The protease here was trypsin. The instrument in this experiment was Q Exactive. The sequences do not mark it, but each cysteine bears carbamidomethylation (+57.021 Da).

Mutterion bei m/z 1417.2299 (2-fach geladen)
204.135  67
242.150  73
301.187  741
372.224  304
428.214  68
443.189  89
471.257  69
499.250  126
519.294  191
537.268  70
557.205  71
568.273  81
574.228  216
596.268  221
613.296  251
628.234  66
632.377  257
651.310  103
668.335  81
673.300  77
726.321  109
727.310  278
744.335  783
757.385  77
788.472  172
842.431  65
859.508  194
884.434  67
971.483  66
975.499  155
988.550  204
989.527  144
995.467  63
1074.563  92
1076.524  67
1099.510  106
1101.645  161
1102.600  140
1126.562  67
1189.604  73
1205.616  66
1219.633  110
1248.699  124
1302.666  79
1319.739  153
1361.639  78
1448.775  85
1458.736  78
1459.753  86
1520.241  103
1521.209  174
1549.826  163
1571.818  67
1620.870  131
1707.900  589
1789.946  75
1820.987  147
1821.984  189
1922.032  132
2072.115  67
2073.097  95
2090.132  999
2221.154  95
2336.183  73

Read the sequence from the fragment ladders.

Precursor m/z 1417.2299 at 2+ works out to 2832.445 Da neutral mass.

Beginning at water plus a proton (19.018), read the y ions from the C-terminus:
y2 204.135: +185.117 = possibly G + K (order not shown)
y3 301.187: +97.052 = P
y4 372.224: +71.037 = A
y5 519.294: +147.070 = F
y6 632.377: +113.083 = L/I
y? 788.472: +156.095 = possibly R, or G + V (order not shown)
y? 859.508: +71.036 = A
y? 988.550: +129.042 = E
y? 1101.645: +113.095 = L/I
y? 1248.699: +147.054 = F
y? 1319.739: +71.040 = A
y? 1448.775: +129.036 = E
y? 1549.826: +101.051 = T
y? 1620.870: +71.044 = A
y? 1707.900: +87.030 = S
y? 1820.987: +113.087 = L/I
y? 1922.032: +101.045 = T
y? 2090.132: +168.100 = possibly A + P (order not shown)
y? 2221.154: +131.022 = M
Final y -> MH+: 612.30 = residues not identified by this step

b-ion series, N-terminus onward, starting at 1.007 (a proton):
b? 242.150: +241.143 = possibly L/I + Q (order not shown)
b? 428.214: +186.064 = possibly W, or A + D, or E + G (order not shown)
b? 499.250: +71.036 = A
b? 613.296: +114.046 = N
b? 744.335: +131.039 = M
b? 1126.562: +382.227 = residues not identified by this step

Combined: [gap 241.143][gap 186.064]ANM[gap 168.100]TLSATEAFLEA[gap 156.095]LFAP[gap 185.117]. These steps give only the mass of each gap. Any L could be I.

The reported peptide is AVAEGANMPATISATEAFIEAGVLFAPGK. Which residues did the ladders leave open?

241.143: AVA, 241.143 by calculation
186.064: EG, 186.064 by calculation
168.100: PA, 168.090 by calculation
156.095: GV, 156.090 by calculation
185.117: GK, 185.116 by calculation
Calculated mass 2832.437 Da; observed 2832.445 Da.

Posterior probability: 99%
Fragment matches: 2090.132 [y21]; 744.335 [b8]; 301.187 [y3]; 1707.900 [y17]; 372.224 [y4]; 727.310 [b8-NH3]; 632.377 [y6]; 613.296 [b7]; 596.268 [b7-NH3]; 988.550 [y10]; 859.508 [y9]; 519.294 [y5]; 1821.984 [y18 13C]; 788.472 [y8]; 1549.826 [y15]; 1101.645 [y11]; 1319.739 [y13]; 1820.987 [y18]; 1922.032 [y19]; 1620.870 [y16]; 499.250 [b6]; 1248.699 [y12]; 726.321 [b8-H2O]; 2073.097 [y21-NH3]; 2221.154 [y22]; 1448.775 [y14]; 242.150 [b3]; 471.257 [a6]; 428.214 [b5]; 1126.562 [b12]; 2072.115 [y21-H2O]; 204.135 [y2]; 995.467 [b11-H2O]